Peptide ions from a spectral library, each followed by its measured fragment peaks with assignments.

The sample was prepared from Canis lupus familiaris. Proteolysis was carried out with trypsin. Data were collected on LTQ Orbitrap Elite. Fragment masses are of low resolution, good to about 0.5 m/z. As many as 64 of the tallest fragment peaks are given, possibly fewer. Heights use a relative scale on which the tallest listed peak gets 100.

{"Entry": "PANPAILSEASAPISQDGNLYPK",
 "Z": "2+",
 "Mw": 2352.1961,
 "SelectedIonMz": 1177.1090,
 "mz": [451.3, 537.3, 564.3, 610.5, 677.3, 691.4, 804.5, 806.4, 817.3, 818.7, 822.4, 893.4, 934.6, 947.6, 964.4, 965.7, 1015.1, 1016.7, 1021.5, 1022.5, 1033.6, 1034.6, 1035.9, 1051.5, 1076.7, 1087.6, 1104.5, 1105.5, 1106.6, 1122.5, 1123.7, 1124.5, 1125.8, 1134.2, 1134.9, 1141.6, 1142.7, 1151.1, 1158.8, 1159.7, 1214.7, 1231.6, 1232.7, 1233.7, 1300.3, 1302.7, 1303.8, 1304.8, 1332.8, 1389.8, 1390.8, 1460.7, 1461.8, 1464.9, 1466.0, 1589.7, 1590.7, 1662.8, 1676.8, 1677.8, 1678.8, 1789.9, 1790.8, 1946.9],
 "RelativeIntensity": [5, 4, 11, 5, 10, 11, 4, 9, 7, 7, 5, 9, 8, 9, 12, 6, 7, 4, 14, 7, 7, 14, 13, 9, 7, 6, 13, 16, 6, 19, 7, 6, 8, 5, 6, 10, 15, 5, 10, 8, 7, 100, 68, 23, 6, 34, 11, 5, 8, 43, 27, 34, 23, 8, 6, 10, 7, 8, 20, 12, 6, 16, 13, 5],
 "ion": ["b5", "", "b6", "", "b7", "y6", "", "y7", "", "", "", "b9", "y8", "b10-17", "b10", "", "", "", "y9", "y9 iso1", "b11-18", "b11-17", "", "b11", "", "", "b12-18", "b12-17", "b12-17 iso1", "b12", "b12 iso1", "", "", "", "", "", "", "", "", "", "", "y11", "y11 iso1", "", "", "y12", "y12 iso1", "", "b14", "y13", "y13 iso1", "y14", "y14 iso1", "", "", "y15", "y15 iso1", "b17", "y16", "y16 iso1", "", "y17", "y17 iso1", "b20"]}
How sure: 99%

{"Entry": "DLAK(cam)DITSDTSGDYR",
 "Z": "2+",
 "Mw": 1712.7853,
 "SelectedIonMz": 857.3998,
 "mz": [338.1, 372.1, 416.3, 583.3, 595.4, 596.4, 597.2, 599.0, 600.2, 613.3, 637.3, 646.4, 654.5, 658.5, 664.2, 677.4, 692.3, 693.4, 698.3, 699.3, 707.9, 710.7, 713.3, 719.8, 734.4, 741.3, 742.4, 743.4, 753.9, 763.5, 796.5, 799.8, 812.5, 813.4, 814.4, 815.9, 818.0, 821.5, 826.1, 828.4, 831.3, 838.3, 839.4, 840.4, 848.4, 900.4, 901.5, 960.4, 1001.4, 1002.5, 1016.4, 1026.4, 1055.6, 1099.7, 1114.4, 1117.6, 1229.6, 1230.6, 1238.6, 1340.7, 1376.6, 1377.6, 1414.7, 1487.0],
 "RelativeIntensity": [65, 9, 9, 12, 10, 16, 11, 8, 37, 8, 10, 9, 10, 10, 13, 9, 8, 8, 43, 10, 29, 9, 20, 10, 16, 53, 35, 52, 9, 19, 14, 37, 27, 37, 16, 8, 9, 19, 12, 10, 10, 62, 63, 25, 11, 49, 11, 8, 86, 30, 20, 9, 11, 11, 63, 8, 100, 29, 13, 9, 66, 19, 12, 9],
 "ion": ["y2", "", "", "b5-17", "", "", "y5", "", "b5", "", "", "", "", "", "", "", "", "", "y6", "y6 iso1", "y12(2+)", "", "b6", "", "", "", "", "y13(2+)", "", "", "", "y14(2+)", "", "y7", "", "", "", "", "", "", "", "", "", "", "precursor-18(2+)", "y8", "", "", "y9", "y9 iso1", "b9", "", "", "", "y10", "b10", "y11", "y11 iso1", "", "", "b13", "b13 iso1", "y12", ""]}
How sure: 85%